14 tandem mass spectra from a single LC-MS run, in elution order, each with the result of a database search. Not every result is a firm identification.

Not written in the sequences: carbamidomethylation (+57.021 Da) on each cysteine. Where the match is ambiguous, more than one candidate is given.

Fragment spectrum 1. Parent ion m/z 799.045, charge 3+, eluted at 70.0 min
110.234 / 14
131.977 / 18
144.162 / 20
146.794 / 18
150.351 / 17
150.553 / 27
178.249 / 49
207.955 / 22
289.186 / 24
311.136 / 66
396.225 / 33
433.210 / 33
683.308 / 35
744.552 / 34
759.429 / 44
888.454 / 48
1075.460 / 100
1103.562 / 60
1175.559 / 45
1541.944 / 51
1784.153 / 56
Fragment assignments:
ion	m/z
y3 +AAK	289.186
y7	759.429
y8 +E	888.454
y11 +GGT	1103.562
int(TLM[Oxidation]A)	433.210
Match: ATDQVTLM[Oxidation]ASEEGGTEIEEVAAK
ID confidence: 60%
Alternative assignments: something unlisted [40%]

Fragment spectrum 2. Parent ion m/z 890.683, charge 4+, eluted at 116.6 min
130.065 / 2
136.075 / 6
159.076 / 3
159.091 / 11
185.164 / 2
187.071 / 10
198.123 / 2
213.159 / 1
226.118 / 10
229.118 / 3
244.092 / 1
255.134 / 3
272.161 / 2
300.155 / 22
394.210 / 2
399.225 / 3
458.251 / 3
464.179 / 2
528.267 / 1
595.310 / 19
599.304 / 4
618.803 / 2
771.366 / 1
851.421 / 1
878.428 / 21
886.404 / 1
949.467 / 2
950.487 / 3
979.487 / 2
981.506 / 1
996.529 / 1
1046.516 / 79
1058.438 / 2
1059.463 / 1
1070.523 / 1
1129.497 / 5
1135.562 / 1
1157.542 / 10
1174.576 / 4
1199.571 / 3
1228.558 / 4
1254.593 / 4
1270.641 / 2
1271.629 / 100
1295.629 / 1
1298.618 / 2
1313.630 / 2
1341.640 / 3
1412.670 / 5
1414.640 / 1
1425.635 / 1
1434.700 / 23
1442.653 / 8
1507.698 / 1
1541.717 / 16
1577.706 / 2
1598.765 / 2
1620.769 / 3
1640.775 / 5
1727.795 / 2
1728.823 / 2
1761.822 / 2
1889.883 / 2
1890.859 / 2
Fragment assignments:
ion	m/z
y3 +PWR	458.251
y4 +H	595.310
y7 +PAD	878.428
y8 +A	949.467
y9 +P	1046.516
y10 +Q	1174.576
y11 +P	1271.629
y13 +WY	1620.769
b2 +DA	187.071
b3 +L	300.155
b4 +V	399.225
b5 +E	528.267
b6 +A	599.304
b25(2+)	1341.640
y10-NH3	1157.542
y11-NH3	1254.593
y14-H2O(2+)	851.421
a2	159.076
a3	272.161
int(LV-CO)	185.164
int(PQ-CO)	198.123
int(LV)	213.159
int(PQ)	226.118
int(VE)	229.118
int(AGD)	244.092
int(PQPA)	394.210
imm. Y	136.075
imm. W	159.091
Match: DALVEALASEHLQGYAGDVWYPQPAPADHPWR
ID confidence: 90%
Alternative assignments: nothing close

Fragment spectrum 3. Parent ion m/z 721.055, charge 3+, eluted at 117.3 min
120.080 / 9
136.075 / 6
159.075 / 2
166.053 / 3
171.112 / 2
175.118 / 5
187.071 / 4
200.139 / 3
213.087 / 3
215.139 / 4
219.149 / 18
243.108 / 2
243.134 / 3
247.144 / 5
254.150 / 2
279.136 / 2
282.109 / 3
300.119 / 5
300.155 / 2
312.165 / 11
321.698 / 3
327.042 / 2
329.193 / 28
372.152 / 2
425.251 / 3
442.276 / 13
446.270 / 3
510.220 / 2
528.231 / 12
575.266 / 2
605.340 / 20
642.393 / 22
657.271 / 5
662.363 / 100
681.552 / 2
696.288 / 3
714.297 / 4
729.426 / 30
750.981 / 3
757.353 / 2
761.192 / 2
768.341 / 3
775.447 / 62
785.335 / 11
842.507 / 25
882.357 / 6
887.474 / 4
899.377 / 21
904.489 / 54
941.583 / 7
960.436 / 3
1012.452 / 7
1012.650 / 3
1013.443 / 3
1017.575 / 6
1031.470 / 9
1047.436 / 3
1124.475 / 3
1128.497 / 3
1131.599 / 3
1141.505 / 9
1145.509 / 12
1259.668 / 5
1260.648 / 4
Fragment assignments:
ion	m/z
y1 +R	175.118
y4 +GTL	446.270
y6 +PV	642.393
y6(2+)	321.698
y7 +S	729.426
y8 +I	842.507
y9 +V	941.583
b2 +GE	187.071
b3 +L	300.155
a2	159.075
imm. F	120.080
Match: GELTEVFGSGTAAVISPVGTLR
ID confidence: 90%
Alternative assignments: nothing close

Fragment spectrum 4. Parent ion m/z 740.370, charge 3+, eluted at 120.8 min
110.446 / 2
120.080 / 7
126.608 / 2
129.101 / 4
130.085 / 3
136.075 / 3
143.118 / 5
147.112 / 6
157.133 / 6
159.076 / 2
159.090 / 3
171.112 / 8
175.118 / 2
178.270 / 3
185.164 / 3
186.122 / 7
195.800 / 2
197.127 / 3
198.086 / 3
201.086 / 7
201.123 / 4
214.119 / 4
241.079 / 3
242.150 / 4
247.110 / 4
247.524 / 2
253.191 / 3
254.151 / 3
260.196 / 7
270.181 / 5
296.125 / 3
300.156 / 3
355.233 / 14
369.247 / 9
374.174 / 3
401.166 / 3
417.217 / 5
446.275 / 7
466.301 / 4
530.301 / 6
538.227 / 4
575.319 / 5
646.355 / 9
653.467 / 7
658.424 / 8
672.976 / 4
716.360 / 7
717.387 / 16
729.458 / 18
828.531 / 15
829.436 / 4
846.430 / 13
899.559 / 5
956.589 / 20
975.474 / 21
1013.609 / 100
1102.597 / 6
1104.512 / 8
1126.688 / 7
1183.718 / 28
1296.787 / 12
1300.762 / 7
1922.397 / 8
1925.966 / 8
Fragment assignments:
ion	m/z
y1 +K	147.112
y2 +I	260.196
y3 +W	446.275
y4 +E	575.319
y5 +A	646.355
y6 +A	717.387
y7 +E	846.430
y8 +E	975.474
y9 +E	1104.512
b2 +AV	171.112
b3 +V	270.181
b4 +M[Oxidation]	417.217
b5 +I	530.301
b7 +GE	716.360
b8 +I	829.436
y1-H2O	129.101
y1-NH3	130.085
b5-CH4SO	466.301
a2	143.118
int(IGE)	300.156
int(EEAA)	401.166
imm. W	159.090
Match: AVVM[Oxidation]IGEIGGTAEEEAAEWIK
ID confidence: 99%
Alternative assignments: nothing close
Probable co-eluting peptide: AILGIGGAVAAVLVTR, charge 2, m/z 740.97; its peaks: y1 175.118, b4 355.233, y6 658.424, y7 729.458, y8 828.531, y9 899.559, y10 956.589, y11 1013.609, y12 1126.688, y13 1183.718, y14 1296.787

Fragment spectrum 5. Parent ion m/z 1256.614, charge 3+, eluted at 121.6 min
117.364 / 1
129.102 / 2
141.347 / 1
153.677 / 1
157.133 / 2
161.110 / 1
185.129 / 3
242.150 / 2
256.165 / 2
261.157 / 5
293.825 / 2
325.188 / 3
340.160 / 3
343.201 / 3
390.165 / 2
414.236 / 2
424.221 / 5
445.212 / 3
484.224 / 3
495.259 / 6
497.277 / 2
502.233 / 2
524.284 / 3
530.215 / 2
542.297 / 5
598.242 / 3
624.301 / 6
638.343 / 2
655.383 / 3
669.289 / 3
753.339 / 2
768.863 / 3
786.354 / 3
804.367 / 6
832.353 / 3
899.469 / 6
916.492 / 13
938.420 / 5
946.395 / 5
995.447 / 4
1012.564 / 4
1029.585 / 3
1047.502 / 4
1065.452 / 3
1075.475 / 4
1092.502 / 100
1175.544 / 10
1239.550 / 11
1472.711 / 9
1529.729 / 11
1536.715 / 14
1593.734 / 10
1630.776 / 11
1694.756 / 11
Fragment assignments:
ion	m/z
y2 +NK	261.157
y3 +Y	424.221
y4 +A	495.259
y5 +E	624.301
y6 +E	753.339
y8 +GQ	938.420
y9 +G	995.447
y10 +P	1092.502
y11 +M[Oxidation]	1239.550
y14 +PSL	1536.715
y14(2+)	768.863
y15 +G	1593.734
y16 +T	1694.756
b2 +AL	185.129
b3 +A	256.165
b6 +QSA	542.297
b7 +I	655.383
b9 +NF	916.492
b10 +I	1029.585
y1-H2O	129.102
y10-NH3	1075.475
y11-CH4SO	1175.544
y14-CH4SO	1472.711
y15-CH4SO	1529.729
y16-CH4SO	1630.776
b6-H2O	524.284
b7-NH3	638.343
b9-NH3	899.469
b10-NH3	1012.564
a2	157.133
int(IGA)	242.150
int(GALT)	343.201
int(PSLM[Oxidation])	445.212
Match: ALAQSAINFIGM[Oxidation]GVSGGEIGALTGPSLM[Oxidation]PGGQEEAYNK
ID confidence: 90%
Alternative assignments: nothing close

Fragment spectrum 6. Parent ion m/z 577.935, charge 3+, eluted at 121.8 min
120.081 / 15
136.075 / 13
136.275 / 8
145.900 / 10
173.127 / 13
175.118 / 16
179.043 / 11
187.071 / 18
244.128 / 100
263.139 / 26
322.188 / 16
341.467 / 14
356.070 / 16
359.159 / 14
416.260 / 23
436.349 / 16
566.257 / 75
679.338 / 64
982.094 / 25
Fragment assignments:
ion	m/z
y1 +R	175.118
y2 +F	322.188
y4 +DE	566.257
y5 +I	679.338
b2 +GE	187.071
imm. F	120.081
imm. Y	136.075
Match: GETM[Oxidation]NLYDIIDEFR
ID confidence: 90%
Alternative assignments: nothing close

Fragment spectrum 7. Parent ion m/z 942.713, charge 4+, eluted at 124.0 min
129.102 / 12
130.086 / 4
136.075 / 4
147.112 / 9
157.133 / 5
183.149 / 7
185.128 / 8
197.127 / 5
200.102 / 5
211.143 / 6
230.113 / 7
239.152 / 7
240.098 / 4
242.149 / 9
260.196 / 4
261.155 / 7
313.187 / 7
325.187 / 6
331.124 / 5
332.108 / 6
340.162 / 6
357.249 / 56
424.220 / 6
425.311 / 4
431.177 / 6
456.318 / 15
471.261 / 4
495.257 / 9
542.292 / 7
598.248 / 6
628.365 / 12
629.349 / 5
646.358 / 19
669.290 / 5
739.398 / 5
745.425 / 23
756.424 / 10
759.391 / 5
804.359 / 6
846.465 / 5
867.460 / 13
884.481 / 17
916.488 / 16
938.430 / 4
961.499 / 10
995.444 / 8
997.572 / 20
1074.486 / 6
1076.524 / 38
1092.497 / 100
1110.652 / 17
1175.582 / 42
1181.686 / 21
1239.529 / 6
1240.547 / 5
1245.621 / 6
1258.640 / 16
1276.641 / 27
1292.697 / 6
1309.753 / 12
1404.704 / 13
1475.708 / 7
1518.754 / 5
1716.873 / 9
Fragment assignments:
ion	m/z
y1 +K	147.112
y2 +N	261.155
y3 +Y	424.220
y4 +A	495.257
y8	938.430
y9 +G	995.444
y10 +P	1092.497
y11 +M[Oxidation]	1239.529
b2 +AL	185.128
b5 +AQS	471.261
b6 +A	542.292
b9 +INF	916.488
y1-H2O	129.102
y1-NH3	130.086
y10-H2O	1074.486
a2	157.133
int(IGA)	242.149
int(LAQ)	313.187
int(SGGE)	331.124
int(PGGQ)	340.162
int(PGGQEE)	598.248
imm. Y	136.075
Match: ALAQSAINFIGM[Oxidation]GVSGGEIGALTGPSLM[Oxidation]PGGQEEAYNK
ID confidence: 90%
Alternative assignments: nothing close
Probable co-eluting peptide: KFEQIVTDDVTQLQALIQQGDVPLK, charge 3, m/z 942.85; its peaks: y2 260.196, y3 357.249, y4 456.318, y6 628.365, b5 646.358, b6 745.425, y7 756.424, y8 884.481, b8 961.499, y9 997.572, b9 1076.524, y10 1110.652, y11 1181.686, b11 1276.641, y12 1309.753, b12 1404.704, b15 1716.873

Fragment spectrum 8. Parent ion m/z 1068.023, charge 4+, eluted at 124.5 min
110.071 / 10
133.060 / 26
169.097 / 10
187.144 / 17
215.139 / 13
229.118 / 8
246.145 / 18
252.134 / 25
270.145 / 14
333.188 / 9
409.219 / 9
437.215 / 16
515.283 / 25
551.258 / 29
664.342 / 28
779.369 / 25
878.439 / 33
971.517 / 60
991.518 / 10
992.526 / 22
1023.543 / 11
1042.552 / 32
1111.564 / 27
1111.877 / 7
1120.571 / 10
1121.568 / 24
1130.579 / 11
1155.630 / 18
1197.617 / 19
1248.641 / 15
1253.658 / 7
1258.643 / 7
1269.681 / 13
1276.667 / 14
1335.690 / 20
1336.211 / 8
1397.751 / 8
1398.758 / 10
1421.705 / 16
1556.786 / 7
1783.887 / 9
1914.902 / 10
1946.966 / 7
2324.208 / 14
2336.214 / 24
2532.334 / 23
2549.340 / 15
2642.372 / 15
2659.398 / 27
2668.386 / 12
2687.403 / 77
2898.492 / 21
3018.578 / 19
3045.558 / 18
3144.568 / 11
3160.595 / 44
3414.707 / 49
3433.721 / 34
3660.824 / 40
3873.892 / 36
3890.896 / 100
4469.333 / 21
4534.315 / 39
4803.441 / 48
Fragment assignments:
ion	m/z
y3 +GTR	333.188
y9	971.517
y10 +A	1042.552
y11 +I	1155.630
y13 +EL	1397.751
b10	1023.543
y21-NH3(2+)	1121.568
imm. H	110.071
y13+i	1398.758
Match: TTDVTGVVHLPEGTEM[Oxidation]VMPGDNVEM[Oxidation]TVELIAPIAIEDGTR
ID confidence: 20%
Alternative assignments: TTDVTGVVHLPEGTEM[Oxidation]VM[Oxidation]PGDNVEMTVELIAPIAIEDGTR [20%]; TTDVTGVVHLPEGTEMVM[Oxidation]PGDNVEM[Oxidation]TVELIAPIAIEDGTR [15%]; something unlisted [45%]

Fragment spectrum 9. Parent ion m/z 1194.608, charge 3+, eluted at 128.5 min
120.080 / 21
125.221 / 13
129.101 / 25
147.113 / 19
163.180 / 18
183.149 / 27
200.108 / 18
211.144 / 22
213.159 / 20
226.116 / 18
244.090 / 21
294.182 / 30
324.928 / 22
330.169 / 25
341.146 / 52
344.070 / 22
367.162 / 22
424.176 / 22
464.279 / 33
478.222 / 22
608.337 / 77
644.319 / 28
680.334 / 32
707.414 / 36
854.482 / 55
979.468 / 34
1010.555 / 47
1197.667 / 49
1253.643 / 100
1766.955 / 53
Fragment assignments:
ion	m/z
y1 +K	147.113
y2 +F	294.182
y4 +GI	464.279
y6 +GS	608.337
y7 +V	707.414
y8 +F	854.482
y10 +GV	1010.555
y13 +GAD	1253.643
b2 +LP	211.144
b13	1197.667
y1-H2O	129.101
a2	183.149
int(PQD)	341.146
imm. F	120.080
Match: LPVVNFAAGGVATPQDAALM[Oxidation]M[Oxidation]ELGADGVFVGSGIFK
ID confidence: 90%
Alternative assignments: nothing close

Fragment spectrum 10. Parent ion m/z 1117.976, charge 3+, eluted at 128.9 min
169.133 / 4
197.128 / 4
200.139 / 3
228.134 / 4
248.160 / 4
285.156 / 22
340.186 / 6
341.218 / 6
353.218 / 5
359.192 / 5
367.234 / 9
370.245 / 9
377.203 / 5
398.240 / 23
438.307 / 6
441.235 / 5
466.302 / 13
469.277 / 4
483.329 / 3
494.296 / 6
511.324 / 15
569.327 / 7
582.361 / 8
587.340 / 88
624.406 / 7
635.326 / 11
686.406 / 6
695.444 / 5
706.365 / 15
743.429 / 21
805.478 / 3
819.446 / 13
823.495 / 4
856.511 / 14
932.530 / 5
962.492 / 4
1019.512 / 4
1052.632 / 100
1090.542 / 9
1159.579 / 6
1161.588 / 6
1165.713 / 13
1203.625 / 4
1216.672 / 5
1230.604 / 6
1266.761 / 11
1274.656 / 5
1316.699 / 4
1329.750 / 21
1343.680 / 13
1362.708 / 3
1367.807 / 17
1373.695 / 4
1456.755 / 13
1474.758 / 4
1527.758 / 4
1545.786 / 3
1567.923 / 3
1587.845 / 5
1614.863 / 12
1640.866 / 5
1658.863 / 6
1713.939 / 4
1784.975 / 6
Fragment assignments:
ion	m/z
y2 +TK	248.160
y3 +E	377.203
y5 +PI	587.340
y6 +V	686.406
y7 +G	743.429
y8 +I	856.511
y10 +PV	1052.632
y11 +L	1165.713
y12 +T	1266.761
y13 +T	1367.807
y15 +SL	1567.923
b3 +GIN	285.156
b4 +I	398.240
b5 +I	511.324
b6 +I	624.406
b7 +A	695.444
b9 +GA	823.495
b14	1216.672
b15 +L	1329.750
b18 +PGM	1614.863
b19 +V	1713.939
b20 +A	1784.975
y3-H2O	359.192
y5-H2O	569.327
b5-NH3	494.296
a4	370.245
a5	483.329
int(PV-CO)	169.133
int(PV)	197.128
int(IN-CO)	200.139
int(IN)	228.134
int(PIE)	340.186
int(INI)	341.218
int(PVIG)	367.234
int(PIET)	441.235
int(PVIGV)	466.302
Match: GINIIIAGAGGAAHLPGMVASLTTLPVIGVPIETK
ID confidence: 99%
Alternative assignments: nothing close

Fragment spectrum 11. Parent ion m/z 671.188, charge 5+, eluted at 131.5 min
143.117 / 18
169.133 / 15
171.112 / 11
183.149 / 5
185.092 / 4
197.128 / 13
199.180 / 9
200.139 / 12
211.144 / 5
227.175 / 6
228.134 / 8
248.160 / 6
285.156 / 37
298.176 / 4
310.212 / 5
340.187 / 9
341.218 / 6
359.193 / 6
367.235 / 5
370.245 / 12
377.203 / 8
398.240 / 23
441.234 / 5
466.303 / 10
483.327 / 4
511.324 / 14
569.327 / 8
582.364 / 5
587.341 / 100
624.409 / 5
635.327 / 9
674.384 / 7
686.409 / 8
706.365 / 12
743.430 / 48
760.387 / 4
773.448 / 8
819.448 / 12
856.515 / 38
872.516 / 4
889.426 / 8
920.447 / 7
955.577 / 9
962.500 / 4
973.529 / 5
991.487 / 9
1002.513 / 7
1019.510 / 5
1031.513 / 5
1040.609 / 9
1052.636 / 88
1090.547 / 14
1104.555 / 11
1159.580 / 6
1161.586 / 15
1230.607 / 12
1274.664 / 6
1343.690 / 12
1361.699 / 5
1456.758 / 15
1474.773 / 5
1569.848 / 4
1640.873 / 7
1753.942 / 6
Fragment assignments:
ion	m/z
y2 +TK	248.160
y3 +E	377.203
y5 +PI	587.341
y6 +V	686.409
y7 +G	743.430
y8 +I	856.515
y9 +V	955.577
y10 +P	1052.636
b2 +GI	171.112
b3 +N	285.156
b4 +I	398.240
b5 +I	511.324
b6 +I	624.409
y3-H2O	359.193
y5-H2O	569.327
a2	143.117
a4	370.245
a5	483.327
int(PV-CO)	169.133
int(LP-CO)	183.149
int(PV)	197.128
int(II-CO)	199.180
int(IN-CO)	200.139
int(LP)	211.144
int(II)	227.175
int(IN)	228.134
int(LPV)	310.212
int(PIE)	340.187
int(INI)	341.218
int(PVIG)	367.235
int(PIET)	441.234
int(PVIGV)	466.303
Match: GINIIIAGAGGAAHLPGMVASLTTLPVIGVPIETK
ID confidence: 90%
Alternative assignments: nothing close

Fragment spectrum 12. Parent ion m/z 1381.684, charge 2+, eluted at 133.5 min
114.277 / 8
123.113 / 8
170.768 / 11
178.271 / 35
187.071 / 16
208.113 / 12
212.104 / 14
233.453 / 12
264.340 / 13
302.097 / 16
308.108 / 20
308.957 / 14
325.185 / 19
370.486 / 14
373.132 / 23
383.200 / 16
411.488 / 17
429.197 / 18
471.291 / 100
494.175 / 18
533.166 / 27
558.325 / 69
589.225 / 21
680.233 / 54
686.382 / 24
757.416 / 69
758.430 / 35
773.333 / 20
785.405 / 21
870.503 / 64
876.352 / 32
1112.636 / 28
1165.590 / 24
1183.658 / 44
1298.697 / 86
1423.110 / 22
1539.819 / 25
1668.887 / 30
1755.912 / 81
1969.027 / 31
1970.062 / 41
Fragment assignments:
ion	m/z
y4	471.291
y5 +S	558.325
y6 +Q	686.382
y7 +A	757.416
y8 +L	870.503
y10 +EI	1112.636
y11 +A	1183.658
y12 +D	1298.697
y14 +QI	1539.819
y15 +E	1668.887
y16 +S	1755.912
y18 +TL	1970.062
b2 +DA	187.071
b3 +D	302.097
b4 +A	373.132
b5 +C	533.166
b6 +F	680.233
b8-H2O	876.352
int(PN)	212.104
int(CF)	308.108
int(PNL)	325.185
int(IDAE)	429.197
Match: DADACFITLSEQIDAEILAQSPNLK
ID confidence: 99%
Alternative assignments: nothing close

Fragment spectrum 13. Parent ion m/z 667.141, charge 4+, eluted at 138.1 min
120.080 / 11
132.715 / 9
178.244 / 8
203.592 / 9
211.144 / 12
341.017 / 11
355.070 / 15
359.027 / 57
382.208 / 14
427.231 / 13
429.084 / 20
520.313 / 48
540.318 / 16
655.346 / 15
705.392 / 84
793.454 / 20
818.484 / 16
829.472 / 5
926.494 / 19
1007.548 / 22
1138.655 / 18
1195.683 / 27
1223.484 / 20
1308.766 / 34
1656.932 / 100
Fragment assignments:
ion	m/z
y4	520.313
y6 +GQ	705.392
y7 +L	818.484
y15(2+)	793.454
y16 +A	1656.932
b5	427.231
b6 +I	540.318
int(PL)	211.144
Match: LGANAILGVSIAVARAAADLLGQPLYK
ID confidence: 90%
Alternative assignments: nothing close

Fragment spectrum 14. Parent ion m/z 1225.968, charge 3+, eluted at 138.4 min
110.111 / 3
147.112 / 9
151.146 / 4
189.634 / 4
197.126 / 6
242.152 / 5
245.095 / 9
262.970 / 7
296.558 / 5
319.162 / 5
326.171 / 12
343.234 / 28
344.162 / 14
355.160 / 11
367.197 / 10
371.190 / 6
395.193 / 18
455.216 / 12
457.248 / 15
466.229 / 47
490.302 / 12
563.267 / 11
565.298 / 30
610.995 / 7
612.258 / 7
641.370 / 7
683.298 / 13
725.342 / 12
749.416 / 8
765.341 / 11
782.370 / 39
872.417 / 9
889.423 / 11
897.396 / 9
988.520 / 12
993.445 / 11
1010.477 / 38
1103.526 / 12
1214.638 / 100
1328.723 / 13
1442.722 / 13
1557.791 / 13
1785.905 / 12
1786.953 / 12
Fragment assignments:
ion	m/z
y1 +K	147.112
y3 +PV	343.234
y4 +F	490.302
y10	1214.638
y13 +DDL	1557.791
b3 +DIP	326.171
b9	1010.477
b9-NH3	993.445
int(VPM[Oxidation])	344.162
int(PEQ)	355.160
int(QEL)	371.190
int(PLDE)	455.216
int(PM[Oxidation]VL)	457.248
int(PEQQE)	612.258
int(PM[Oxidation]VLLA)	641.370
int(PLDENN)	683.298
int(PEQQEL)	725.342
Match: DIPLDENNVPM[Oxidation]VLLAQINLDDLPEQQELFPVK
ID confidence: 60%
Alternative assignments: something unlisted [40%]

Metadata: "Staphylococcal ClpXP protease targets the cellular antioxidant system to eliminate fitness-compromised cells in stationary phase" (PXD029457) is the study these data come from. This one is from Staphylococcus aureus. The study asks how Staphylococcus aureus maintains population fitness in stationary phase after growth with excess glucose, proposing that acetate-induced protein damage triggers ClpXP-dependent cell death by degrading antioxidant capacity. Proteomes of a clpP mutant and wild type were compared in stationary phase, with three biological replicates per group. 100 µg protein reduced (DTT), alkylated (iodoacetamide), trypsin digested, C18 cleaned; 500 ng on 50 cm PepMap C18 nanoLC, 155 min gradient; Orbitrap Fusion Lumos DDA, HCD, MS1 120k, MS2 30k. The peptides come from proteins digested with trypsin. The measurements were made on Orbitrap Fusion Lumos.